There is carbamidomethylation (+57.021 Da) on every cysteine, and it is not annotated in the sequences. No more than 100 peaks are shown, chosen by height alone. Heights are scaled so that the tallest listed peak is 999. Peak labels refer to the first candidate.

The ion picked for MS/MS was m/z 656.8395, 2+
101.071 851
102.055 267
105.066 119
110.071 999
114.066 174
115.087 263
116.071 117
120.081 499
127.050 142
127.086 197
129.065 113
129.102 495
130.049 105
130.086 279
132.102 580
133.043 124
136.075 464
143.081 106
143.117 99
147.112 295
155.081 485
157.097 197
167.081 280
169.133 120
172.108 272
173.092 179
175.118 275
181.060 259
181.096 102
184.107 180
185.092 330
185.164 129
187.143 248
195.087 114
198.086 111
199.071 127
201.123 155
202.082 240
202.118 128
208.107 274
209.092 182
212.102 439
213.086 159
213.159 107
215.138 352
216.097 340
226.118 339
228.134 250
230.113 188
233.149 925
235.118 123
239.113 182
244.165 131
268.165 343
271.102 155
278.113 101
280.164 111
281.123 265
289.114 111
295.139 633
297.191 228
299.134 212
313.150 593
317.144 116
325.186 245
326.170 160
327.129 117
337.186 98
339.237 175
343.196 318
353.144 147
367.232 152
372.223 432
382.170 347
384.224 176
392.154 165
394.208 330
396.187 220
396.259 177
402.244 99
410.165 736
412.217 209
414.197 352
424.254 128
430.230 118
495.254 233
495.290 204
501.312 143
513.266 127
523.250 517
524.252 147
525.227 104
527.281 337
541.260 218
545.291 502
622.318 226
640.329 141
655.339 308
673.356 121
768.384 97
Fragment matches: 233.149 (y2); 101.071 (imm. Q); 410.165 (b5-18); 295.139 (internal QPS-18); 313.150 (internal QPS); 132.102 (y1); 523.250 (b6-18); 545.291 (y5); 212.102 (internal GPG); 414.197 (internal PSQT); 215.138 (y2-18); 268.165 (internal PGL); 527.281 (y5-18); 343.196 (y3-18); 102.055 (a1); 325.186 (internal VQP); 622.318 (b7-18); 541.260 (b6); 299.134 (internal SGPG); 412.217 (internal VQPS); 495.290 (internal PGLVQ); 367.232 (internal PGLV); 524.252 (b6-18+i); 353.144 (b4-18); 640.329 (b7); 199.071 (b2-18); 513.266 (a6); 673.356 (y6); 430.230 (y4-18); 317.144 (internal SQT); 768.384 (b8)
Peptide candidates:
* ESGPGLVQPSQTL	0.90
Mods: none | Precursor mass error: -2.0 ppm | Share of listed intensity explained: 41% | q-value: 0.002 | Specificity: one end was not made by the enzyme | Stretches of unproven order: E1-L6, P9-Q11

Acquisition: Species: Rattus norvegicus. The sample: method: nanoLC-MS/MS, data-dependent acquisition, label-free. Proteolysis was carried out with trypsin.